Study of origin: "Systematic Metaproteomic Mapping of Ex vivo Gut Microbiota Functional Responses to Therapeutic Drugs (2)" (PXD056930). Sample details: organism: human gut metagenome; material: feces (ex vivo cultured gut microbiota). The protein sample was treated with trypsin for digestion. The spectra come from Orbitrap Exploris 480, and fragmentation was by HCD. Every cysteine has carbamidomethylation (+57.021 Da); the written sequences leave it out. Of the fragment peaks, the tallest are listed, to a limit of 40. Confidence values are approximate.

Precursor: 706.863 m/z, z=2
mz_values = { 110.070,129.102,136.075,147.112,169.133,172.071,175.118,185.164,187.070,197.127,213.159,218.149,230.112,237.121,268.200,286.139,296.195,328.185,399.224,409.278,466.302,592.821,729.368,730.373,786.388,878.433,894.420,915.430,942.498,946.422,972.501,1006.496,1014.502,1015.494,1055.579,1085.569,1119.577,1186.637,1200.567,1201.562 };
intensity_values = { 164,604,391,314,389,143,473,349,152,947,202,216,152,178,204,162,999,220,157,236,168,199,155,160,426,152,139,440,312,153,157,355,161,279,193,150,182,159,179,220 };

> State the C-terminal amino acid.
Residue: arginine (R).

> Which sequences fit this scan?
LVDAVEGPMPQTR
Confidence in the match: high

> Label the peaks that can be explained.
175.118 = y1, 729.368 = y6, 786.388 = y7, 915.430 = y8, 1014.502 = y9, 1200.567 = y11, 213.159 = b2, 328.185 = b3, 399.224 = b4, 185.164 = a2, 286.139 = internal VDA, 1201.562 = y11 M+1

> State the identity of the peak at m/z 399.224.
The peak at m/z 399.224 comes from b4, that is, the first 4 residues (LVDA), charge 1+.

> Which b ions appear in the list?
b2, b3 and b4.

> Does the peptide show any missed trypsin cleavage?
Count: 0.